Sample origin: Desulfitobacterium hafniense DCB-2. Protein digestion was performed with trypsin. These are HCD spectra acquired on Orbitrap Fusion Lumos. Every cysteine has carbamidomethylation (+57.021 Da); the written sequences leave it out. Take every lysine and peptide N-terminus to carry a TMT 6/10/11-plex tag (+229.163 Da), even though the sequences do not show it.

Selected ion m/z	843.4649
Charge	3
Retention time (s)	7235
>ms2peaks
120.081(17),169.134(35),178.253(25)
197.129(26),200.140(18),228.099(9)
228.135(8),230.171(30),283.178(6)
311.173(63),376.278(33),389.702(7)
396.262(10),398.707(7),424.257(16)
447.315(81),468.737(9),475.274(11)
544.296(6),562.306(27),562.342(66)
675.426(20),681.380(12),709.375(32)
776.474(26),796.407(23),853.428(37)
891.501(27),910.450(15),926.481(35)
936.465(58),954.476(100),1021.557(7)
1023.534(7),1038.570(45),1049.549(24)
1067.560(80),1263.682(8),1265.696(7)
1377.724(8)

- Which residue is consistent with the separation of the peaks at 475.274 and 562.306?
  The gap equals 87.032 and corresponds to serine (S), which has a residue mass of 87.032.

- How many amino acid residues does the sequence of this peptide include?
  20 amino acid residues.

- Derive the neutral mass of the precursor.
  M = (m/z − 1.00728) × 3 = 2527.373 Da.

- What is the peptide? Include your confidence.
    SGTSFSGTLPVNIFDTIDAK (0.99)

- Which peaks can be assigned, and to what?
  {"imm F": 120.08, "internal PV-28": 169.13, "internal PV": 197.13, "internal NI-28": 200.14, "internal NI": 228.14, "cleaved tag": 230.17, "internal PVN": 311.17, "y1": 376.28, "internal LPVN": 424.26, "y2": 447.32, "b3": 475.27, "b4-18": 544.30, "b4": 562.31, "y3": 562.34, "y4": 675.43, "a5": 681.38, "b5": 709.38, "y5": 776.47, "b6": 796.41, "b7": 853.43, "y6": 891.50, "a8": 926.48, "b8-18": 936.47, "b8": 954.48, "y7": 1038.57, "b9-18": 1049.55, "b9": 1067.56, "b11": 1263.68, "y9": 1265.70, "b12": 1377.72}